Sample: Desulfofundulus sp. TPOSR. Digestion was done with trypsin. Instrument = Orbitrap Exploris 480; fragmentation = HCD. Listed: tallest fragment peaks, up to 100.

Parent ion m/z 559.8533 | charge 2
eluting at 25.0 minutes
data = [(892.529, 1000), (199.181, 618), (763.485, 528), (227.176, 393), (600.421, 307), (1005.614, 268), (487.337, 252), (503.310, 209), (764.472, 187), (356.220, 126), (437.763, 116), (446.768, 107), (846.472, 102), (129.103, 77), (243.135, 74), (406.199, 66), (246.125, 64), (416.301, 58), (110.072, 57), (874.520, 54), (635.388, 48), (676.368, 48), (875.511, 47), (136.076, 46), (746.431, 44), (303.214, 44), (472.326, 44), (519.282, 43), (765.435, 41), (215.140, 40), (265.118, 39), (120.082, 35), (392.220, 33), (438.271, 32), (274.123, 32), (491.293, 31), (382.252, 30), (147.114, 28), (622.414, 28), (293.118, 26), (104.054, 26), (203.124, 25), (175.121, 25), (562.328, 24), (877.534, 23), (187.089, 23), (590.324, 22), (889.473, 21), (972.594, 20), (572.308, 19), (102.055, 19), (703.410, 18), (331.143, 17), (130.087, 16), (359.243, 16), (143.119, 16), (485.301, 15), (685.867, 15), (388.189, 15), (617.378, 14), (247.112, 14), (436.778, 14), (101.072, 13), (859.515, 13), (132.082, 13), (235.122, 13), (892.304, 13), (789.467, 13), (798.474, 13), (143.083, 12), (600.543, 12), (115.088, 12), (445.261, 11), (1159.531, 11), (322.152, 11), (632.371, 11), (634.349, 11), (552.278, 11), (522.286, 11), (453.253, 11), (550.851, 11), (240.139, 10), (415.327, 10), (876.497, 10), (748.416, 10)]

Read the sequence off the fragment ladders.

The precursor, m/z 559.8533 with charge state 2+, has neutral mass 1117.692 Da.

y ions: C-terminus first, starting mass water plus a proton (19.018):
y1 147.114: +128.096 = K
y2 303.214: +156.100 = R
y3 416.301: +113.087 = L/I
y4 487.337: +71.036 = A
y5 600.421: +113.084 = L/I
y6 763.485: +163.064 = Y
y7 892.529: +129.044 = E
y8 1005.614: +113.085 = L/I
End of the y ladder to MH+: 113.09 = L/I

From the N-terminus, the b series, with one proton (1.007) as its origin:
b2 227.176: +226.169 = possibly L/I + L/I
b3 356.220: +129.044 = E
b4 519.282: +163.062 = Y
b5 632.371: +113.089 = L/I
b6 703.410: +71.039 = A
b8 972.594: +269.184 = a gap (could be L/I + R, in either order)
Remainder from the last b ion to MH+ minus water: 128.09 = K

Peptide matched to the spectrum: ILEYLAIRK, computed mass 1117.686 Da. The steps do not tell L from I, so the letters chosen there are not shown by the ladders.

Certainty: 99%
Annotated peaks: 102.055 -> imm E, 129.103 -> y1-18, 130.087 -> y1-17, 136.076 -> imm Y, 147.114 -> y1, 199.181 -> a2, 215.140 -> int(LE-28), 227.176 -> b2, 243.135 -> int(LE), 303.214 -> y2, 356.220 -> b3, 388.189 -> int(LEY-18), 406.199 -> int(LEY), 416.301 -> y3, 437.763 -> y7-18^2, 446.768 -> y7^2, 487.337 -> y4, 503.310 -> y8^2, 519.282 -> b4, 550.851 -> parent-18^2, 600.421 -> y5, 632.371 -> b5, 703.410 -> b6, 763.485 -> y6, 798.474 -> b7-18, 874.520 -> y7-18, 892.529 -> y7, 972.594 -> b8, 1005.614 -> y8